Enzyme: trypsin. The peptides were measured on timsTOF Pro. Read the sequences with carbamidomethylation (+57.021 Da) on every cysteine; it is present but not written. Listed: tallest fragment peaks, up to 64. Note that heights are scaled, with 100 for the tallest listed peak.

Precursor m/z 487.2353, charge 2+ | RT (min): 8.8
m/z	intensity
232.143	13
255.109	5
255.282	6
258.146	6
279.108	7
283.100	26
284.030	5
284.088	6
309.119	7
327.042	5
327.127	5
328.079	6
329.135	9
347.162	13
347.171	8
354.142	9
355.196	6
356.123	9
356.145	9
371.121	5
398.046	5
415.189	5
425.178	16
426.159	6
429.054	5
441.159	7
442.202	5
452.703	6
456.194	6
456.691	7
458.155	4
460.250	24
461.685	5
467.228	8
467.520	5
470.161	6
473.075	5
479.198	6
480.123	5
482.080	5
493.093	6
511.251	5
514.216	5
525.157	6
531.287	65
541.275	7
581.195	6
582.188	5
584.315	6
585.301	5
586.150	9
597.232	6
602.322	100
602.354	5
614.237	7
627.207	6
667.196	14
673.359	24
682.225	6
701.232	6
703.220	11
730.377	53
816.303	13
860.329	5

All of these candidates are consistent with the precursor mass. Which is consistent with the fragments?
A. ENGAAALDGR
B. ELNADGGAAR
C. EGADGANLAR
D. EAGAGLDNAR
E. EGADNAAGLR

Option A. Ion matches (b and y): 8 for A, 0 for B, 0 for C, 0 for D and 0 for E.

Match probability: 0.99
Explained peaks: 232.143: y2, 283.100: b3-H2O, 284.088: b3-NH3, 347.171: y3, 354.142: b4-H2O, 425.178: b5-H2O, 426.159: b5-NH3, 460.250: y4, 514.216: b6, 531.287: y5, 584.315: y6-H2O, 585.301: y6-NH3, 602.322: y6, 673.359: y7, 730.377: y8